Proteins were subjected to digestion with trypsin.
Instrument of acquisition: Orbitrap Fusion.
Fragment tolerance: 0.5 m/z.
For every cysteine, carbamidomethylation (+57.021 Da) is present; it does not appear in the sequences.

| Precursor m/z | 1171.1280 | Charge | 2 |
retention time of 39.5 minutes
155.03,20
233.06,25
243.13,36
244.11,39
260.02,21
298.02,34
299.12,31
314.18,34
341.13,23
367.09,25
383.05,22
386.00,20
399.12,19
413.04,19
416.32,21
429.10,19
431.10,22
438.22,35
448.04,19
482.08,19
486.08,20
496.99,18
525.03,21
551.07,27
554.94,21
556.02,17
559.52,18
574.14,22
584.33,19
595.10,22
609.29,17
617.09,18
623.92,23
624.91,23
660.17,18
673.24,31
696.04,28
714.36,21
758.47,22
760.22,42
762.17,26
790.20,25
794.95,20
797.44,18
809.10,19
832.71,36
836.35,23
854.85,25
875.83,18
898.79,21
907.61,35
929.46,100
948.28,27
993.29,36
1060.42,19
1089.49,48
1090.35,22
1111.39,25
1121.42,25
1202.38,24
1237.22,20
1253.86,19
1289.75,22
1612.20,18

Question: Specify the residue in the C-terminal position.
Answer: Lysine, symbol K.

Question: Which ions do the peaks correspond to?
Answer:
260.02  y2 +LK
660.17  y6
832.71  y8 +AT
929.46  y9 +P
1089.49  y10 +C
1202.38  y11 +I
1289.75  y12 +S
907.61  y17++
243.13  b2 +LE
314.18  b3 +A
413.04  b4 +V
341.13  y3-H2O
948.28  b9-NH3
1121.42  b11-H2O
1090.35  y10 M+1

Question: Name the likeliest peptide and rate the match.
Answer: LEAVDPLNLSSICPATVMAVLK (confidence 0.99)

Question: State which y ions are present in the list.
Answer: y2, y6, y8, y9, y10, y11, y12 and y17.

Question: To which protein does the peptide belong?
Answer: Polycomb protein Sfmbt (Sfmbt, Q9VK33, Drosophila melanogaster), residues 804 to 825.

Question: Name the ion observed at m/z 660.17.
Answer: The ion y6 accounts for m/z 660.17: the last 6 residues (VMAVLK), charge 1+.

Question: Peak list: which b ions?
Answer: b2, b3 and b4.